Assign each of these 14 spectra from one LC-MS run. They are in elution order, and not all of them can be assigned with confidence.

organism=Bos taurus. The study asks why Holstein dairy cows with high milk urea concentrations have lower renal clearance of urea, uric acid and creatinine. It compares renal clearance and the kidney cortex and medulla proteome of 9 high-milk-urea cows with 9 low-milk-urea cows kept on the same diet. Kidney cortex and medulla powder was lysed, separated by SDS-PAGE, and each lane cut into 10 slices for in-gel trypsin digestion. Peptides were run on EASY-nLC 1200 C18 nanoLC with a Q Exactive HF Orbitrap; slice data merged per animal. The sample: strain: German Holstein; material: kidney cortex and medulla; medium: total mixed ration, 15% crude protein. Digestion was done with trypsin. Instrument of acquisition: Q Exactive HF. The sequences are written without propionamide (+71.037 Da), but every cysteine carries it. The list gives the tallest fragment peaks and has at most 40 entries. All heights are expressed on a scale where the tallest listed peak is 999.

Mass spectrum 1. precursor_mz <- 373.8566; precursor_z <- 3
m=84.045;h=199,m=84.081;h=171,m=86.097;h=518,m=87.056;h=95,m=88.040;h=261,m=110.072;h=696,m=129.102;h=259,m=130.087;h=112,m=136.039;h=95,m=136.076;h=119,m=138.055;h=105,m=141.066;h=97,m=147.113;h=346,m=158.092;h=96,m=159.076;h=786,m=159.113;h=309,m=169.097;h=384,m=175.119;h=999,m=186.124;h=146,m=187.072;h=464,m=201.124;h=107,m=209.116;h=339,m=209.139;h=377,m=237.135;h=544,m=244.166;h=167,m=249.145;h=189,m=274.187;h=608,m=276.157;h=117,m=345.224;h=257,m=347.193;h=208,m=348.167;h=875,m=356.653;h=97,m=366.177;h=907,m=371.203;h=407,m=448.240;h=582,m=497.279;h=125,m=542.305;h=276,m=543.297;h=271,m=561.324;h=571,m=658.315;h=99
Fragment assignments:
175.119 y1
274.187 y2
345.224 y3
542.305 y5
237.135 b2
366.177 b3
158.092 y1-NH3
348.167 b3-H2O
209.139 a2
84.045 immonium E-H2O
87.056 immonium N
88.040 immonium D
110.072 immonium H
Candidate sequences: {"HVEPDNT(-h2o)AVR": 0.65, "HVEPD(-h2o)NTAVR": 0.15, "HVE(-h2o)PDNTAVR": 0.05}
Organism: Bos taurus

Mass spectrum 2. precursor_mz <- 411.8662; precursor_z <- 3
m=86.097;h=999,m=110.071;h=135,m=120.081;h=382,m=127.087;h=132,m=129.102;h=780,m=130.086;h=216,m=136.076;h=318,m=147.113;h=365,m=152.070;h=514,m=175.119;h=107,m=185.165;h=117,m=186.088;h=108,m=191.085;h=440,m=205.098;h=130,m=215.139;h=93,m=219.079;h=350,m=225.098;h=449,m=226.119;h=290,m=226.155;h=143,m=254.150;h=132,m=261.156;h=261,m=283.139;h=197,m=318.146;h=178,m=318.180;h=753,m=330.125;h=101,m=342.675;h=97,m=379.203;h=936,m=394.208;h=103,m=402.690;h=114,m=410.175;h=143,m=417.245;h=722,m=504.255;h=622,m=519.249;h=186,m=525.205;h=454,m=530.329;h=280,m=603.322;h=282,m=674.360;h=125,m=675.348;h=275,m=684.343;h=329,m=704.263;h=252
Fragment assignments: nothing assigned
Candidate sequences: unassigned

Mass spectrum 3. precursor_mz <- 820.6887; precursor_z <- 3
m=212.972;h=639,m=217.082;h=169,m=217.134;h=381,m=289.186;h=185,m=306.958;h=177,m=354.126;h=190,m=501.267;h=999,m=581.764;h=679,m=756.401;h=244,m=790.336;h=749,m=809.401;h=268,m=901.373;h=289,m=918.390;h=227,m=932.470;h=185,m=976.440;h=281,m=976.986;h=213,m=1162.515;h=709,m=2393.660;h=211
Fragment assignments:
289.186 y3
501.267 y5
790.336 y7
918.390 y8
1162.515 y10
581.764 y10++
901.373 y8-NH3
217.082 int. SE
Candidate sequences: {"GISCM(ox)NTTVSESPFQCDPDAAK via the M+1 peak": 0.60}

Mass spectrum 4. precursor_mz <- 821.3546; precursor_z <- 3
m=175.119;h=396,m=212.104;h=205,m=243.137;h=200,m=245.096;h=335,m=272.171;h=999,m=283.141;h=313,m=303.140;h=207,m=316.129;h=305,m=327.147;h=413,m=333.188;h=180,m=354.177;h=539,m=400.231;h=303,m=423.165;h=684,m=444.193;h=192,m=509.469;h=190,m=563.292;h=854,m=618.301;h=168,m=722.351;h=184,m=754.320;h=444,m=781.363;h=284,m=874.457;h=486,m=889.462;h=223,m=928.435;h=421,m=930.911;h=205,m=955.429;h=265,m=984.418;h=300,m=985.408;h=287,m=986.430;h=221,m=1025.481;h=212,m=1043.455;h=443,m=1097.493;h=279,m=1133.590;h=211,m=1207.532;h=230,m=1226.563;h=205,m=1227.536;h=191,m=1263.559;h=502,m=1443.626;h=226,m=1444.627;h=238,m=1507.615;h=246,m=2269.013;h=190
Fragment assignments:
175.119 y1
272.171 y2
400.231 y3
563.292 y4
781.363 y5
928.435 y6
1043.455 y7
1263.559 y9
1507.615 y11
754.320 y11++
930.911 y16++
955.429 b10
1443.626 y11-CH4SO
986.430 y17-NH3++
327.147 b3-H2O
212.104 int. PGG
245.096 int. PM(ox)
283.141 int. QPG
316.129 int. WE
354.177 int. PGGAA
1444.627 y11-CH4SO isotope
Candidate sequences: {"GTWEQPGGAAPM(ox)GYDFW(diox)YQPR": 0.85}
Intensity explained: 63%
Bonds covered: 10 of 20
Organism: Bos taurus

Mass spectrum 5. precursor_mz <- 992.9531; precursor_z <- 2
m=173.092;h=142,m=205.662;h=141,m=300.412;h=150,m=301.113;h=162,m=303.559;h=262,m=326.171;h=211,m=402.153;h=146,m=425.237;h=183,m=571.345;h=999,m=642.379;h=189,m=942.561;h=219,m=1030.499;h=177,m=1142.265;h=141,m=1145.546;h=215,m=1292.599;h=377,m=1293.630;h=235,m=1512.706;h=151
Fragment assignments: nothing assigned
Candidate sequences: unidentified

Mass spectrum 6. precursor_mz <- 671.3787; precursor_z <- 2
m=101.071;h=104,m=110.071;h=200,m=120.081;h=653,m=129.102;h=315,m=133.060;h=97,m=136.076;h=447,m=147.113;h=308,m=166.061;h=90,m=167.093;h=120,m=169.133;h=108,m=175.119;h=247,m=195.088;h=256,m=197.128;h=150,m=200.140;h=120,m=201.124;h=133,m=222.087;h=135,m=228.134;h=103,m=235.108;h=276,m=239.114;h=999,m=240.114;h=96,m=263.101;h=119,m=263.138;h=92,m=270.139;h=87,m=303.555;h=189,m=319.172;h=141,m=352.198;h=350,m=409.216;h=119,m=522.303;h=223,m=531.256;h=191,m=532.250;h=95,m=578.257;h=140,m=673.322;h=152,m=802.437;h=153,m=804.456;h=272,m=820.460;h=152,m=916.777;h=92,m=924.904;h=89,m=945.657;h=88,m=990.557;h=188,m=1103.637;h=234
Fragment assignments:
147.113 y1
820.460 y7
990.557 y9
1103.637 y10
239.114 b2
352.198 b3
409.216 b4
522.303 b5
129.102 y1-H2O
802.437 y7-H2O
201.124 int. TV
110.071 immonium H
120.081 immonium F
Candidate sequences: {"THLGLP(ox)VFNTVK": 0.35}

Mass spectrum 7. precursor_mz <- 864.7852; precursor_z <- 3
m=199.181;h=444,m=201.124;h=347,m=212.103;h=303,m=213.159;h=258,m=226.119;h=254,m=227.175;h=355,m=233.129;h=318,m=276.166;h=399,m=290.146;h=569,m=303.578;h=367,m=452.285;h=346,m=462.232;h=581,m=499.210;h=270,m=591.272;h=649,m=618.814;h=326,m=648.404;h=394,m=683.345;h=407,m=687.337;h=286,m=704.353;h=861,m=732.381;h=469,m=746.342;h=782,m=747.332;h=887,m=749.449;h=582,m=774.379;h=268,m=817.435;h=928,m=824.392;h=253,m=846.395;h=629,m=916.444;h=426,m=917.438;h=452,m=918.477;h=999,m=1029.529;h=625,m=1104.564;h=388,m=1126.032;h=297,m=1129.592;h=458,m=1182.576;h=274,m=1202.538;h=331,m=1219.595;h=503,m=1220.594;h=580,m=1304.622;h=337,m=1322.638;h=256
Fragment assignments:
290.146 y2
747.332 y7
846.395 y8
917.438 y9
1129.592 y11
452.285 b4
648.404 b6
749.449 b7
1182.576 y24-H2O++
1219.595 b12-NH3
1220.594 b12-NH3 isotope
Candidate sequences: {"LPQLPVTPGM(ox)EGAGVVIAVGEGVN(deam)DR": 0.55, "LPQLPVTP(ox)GMEGAGVVIAVGEGVN(deam)DR": 0.35}
Organism: Bos taurus

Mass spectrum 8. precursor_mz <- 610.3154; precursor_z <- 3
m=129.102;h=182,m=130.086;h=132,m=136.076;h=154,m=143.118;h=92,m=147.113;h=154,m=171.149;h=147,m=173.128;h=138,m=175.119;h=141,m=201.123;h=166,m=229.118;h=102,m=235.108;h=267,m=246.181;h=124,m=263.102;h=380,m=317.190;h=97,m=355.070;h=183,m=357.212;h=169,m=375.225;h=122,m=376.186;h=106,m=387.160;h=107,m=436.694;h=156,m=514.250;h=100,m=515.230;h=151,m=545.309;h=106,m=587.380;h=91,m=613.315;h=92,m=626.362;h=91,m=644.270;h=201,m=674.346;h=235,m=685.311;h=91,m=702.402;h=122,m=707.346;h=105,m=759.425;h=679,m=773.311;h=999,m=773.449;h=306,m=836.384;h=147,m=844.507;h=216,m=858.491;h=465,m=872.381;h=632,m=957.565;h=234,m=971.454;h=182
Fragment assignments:
147.113 y1
246.181 y2
375.225 y3
587.380 y5
702.402 y6
759.425 y7
858.491 y8
957.565 y9
515.230 b5
644.270 b6
773.311 b7
872.381 b8
971.454 b9
129.102 y1-H2O
130.086 y1-NH3
357.212 y3-H2O
201.123 int. EV-CO
229.118 int. EV
Candidate sequences: {"M(ox)S(-h2o)INAEEVVVGDLVEVK": 0.65, "M(ox)SINAE(-h2o)EVVVGDLVEVK": 0.15}

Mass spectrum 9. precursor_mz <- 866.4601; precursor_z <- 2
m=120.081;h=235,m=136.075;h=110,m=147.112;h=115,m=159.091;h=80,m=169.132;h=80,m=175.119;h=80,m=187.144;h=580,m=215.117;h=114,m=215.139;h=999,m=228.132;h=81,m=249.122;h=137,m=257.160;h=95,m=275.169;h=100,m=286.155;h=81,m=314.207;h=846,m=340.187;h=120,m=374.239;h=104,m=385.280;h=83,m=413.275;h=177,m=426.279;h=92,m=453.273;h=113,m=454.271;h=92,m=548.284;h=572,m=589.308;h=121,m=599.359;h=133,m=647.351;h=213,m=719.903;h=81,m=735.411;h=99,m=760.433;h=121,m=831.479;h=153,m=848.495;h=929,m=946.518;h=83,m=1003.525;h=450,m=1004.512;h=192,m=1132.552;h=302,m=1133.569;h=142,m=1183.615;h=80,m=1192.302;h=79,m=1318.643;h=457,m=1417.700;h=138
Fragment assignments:
147.112 y1
275.169 y2
374.239 y3
548.284 y4
647.351 y5
760.433 y6
831.479 y7
946.518 y8
1003.525 y9
1132.552 y10
1318.643 y11
1417.700 y12
215.139 b2
314.207 b3
413.275 b4
599.359 b5
1183.615 b11
257.160 y2-H2O
187.144 a2
385.280 a4
228.132 int. VQ
286.155 int. VW
159.091 immonium W
Candidate sequences: {"TLVVWEGDALVCVQK via the M+1 peak": 0.99}
Intensity explained: 68%
Bonds covered: 13 of 14
Organism: Bos taurus

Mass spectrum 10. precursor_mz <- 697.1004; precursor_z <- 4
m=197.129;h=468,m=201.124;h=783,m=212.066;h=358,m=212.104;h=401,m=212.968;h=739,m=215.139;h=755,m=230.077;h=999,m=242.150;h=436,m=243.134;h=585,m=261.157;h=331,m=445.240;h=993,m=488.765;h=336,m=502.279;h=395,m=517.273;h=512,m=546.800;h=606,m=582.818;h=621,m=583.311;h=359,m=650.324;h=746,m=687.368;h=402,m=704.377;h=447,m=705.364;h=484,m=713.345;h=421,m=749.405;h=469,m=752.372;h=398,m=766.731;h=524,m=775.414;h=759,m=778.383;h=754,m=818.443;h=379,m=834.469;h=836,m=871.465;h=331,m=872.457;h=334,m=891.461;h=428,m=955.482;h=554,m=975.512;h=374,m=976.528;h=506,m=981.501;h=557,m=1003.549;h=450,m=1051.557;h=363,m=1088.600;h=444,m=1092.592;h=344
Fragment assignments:
261.157 y2
445.240 y4
704.377 y6
775.414 y7
1088.600 y10
230.077 b2
871.465 y8-NH3
212.066 b2-H2O
Candidate sequences: {"DNSGLSM(ox)ESIHVPDPVISIAMKPSNK via the M+3 peak": 0.80}

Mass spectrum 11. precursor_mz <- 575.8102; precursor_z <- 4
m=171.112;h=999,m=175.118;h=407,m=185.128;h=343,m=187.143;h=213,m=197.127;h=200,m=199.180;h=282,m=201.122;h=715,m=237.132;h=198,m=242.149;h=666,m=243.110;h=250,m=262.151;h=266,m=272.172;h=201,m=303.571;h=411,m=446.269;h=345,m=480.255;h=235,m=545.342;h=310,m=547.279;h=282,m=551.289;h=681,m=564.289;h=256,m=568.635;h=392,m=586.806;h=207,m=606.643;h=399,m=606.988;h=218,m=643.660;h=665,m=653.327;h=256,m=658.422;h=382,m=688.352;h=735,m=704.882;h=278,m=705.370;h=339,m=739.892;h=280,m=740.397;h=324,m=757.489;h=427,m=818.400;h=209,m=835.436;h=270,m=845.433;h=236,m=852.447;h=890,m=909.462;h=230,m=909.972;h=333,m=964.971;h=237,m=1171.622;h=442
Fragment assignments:
175.118 y1
480.255 y4
551.289 y5
688.352 y6
1171.622 y10
739.892 y13++
852.447 y15++
568.635 y15+++
909.462 y16++
606.643 y16+++
171.112 b2
242.149 b3
964.971 y17-NH3++
185.128 int. AL
237.132 int. HV
243.110 int. QN
740.397 y13++ isotope
Candidate sequences: {"AVALQNPQAHVIE(me)NLHAAAYR": 0.85}
Intensity explained: 51%
Bonds covered: 10 of 20
Organism: Bos taurus

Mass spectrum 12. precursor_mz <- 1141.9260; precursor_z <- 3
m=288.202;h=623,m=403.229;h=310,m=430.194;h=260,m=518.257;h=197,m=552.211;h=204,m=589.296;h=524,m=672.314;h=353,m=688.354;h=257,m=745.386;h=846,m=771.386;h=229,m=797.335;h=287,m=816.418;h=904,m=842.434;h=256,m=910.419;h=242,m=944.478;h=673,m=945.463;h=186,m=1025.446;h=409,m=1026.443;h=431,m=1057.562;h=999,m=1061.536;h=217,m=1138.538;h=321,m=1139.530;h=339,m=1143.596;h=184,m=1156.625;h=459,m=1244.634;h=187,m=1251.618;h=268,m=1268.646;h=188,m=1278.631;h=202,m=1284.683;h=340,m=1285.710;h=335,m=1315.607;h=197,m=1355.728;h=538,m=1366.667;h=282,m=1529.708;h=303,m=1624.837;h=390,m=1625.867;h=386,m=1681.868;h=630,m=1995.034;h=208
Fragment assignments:
288.202 y2
403.229 y3
518.257 y4
589.296 y5
688.354 y6
745.386 y7
816.418 y8
944.478 y9
1057.562 y10
1156.625 y11
1284.683 y12
1355.728 y13
1624.837 y16
1681.868 y17
430.194 b5
672.314 b7
771.386 b8
1315.607 b13
Candidate sequences: {"GSDVALEVMDNALLALQGPTAAQVLQAGVADDLR via the M+2 peak": 0.95}
Intensity explained: 62%
Bonds covered: 18 of 33
Organism: Bos taurus

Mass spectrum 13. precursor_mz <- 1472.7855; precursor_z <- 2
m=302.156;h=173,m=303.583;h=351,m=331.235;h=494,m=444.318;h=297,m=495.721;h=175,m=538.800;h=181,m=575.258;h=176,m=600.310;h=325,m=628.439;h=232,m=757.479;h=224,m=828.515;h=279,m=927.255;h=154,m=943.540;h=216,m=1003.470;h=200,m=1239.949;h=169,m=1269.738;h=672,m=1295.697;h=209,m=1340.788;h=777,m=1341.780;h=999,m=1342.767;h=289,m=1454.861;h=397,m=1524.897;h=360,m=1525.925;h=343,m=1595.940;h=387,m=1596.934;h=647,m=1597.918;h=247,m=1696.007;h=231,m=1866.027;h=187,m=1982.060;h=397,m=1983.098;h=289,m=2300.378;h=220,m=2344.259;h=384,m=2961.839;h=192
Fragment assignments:
331.235 y3
444.318 y4
628.439 y6
757.479 y7
828.515 y8
943.540 y9
1269.738 y13
1340.788 y14
1524.897 y16
1595.940 y17
1982.060 y21
2344.259 y24
600.310 b6
1341.780 y14 isotope
1596.934 y17 isotope
Candidate sequences: {"VAGMLQSFQGN(deam)DVAAIAGGLVDAEALIALK via the M+1 peak": 0.80, "VAGMLQSFQGNDVAAIAGGLVDAEALIALK via the M+2 peak": 0.05}
Organism: Bos taurus

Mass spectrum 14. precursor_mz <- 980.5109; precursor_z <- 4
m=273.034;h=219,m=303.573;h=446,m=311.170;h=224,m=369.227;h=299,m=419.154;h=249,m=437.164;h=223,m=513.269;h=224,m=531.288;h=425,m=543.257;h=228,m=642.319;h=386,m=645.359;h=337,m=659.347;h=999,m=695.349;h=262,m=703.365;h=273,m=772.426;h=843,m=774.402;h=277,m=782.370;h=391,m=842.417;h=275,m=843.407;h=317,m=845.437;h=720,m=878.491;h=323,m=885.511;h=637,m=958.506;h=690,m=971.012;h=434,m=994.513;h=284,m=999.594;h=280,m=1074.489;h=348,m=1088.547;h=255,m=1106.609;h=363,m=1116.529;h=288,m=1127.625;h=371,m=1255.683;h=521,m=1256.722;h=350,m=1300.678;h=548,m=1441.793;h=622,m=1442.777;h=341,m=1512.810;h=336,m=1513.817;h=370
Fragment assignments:
531.288 y4
659.347 y5
772.426 y6
885.511 y7
1127.625 y9
1255.683 y10
1441.793 y12
1512.810 y13
419.154 b4
642.319 y5-NH3
843.407 b8-H2O
1074.489 b11-H2O
1513.817 y13 isotope
Candidate sequences: {"MEASLSELSGSVAQTVTQLQMTLASVQELLIQQQQK via the M+1 peak": 0.85}
Intensity explained: 43%
Bonds covered: 9 of 35
Organism: Bos taurus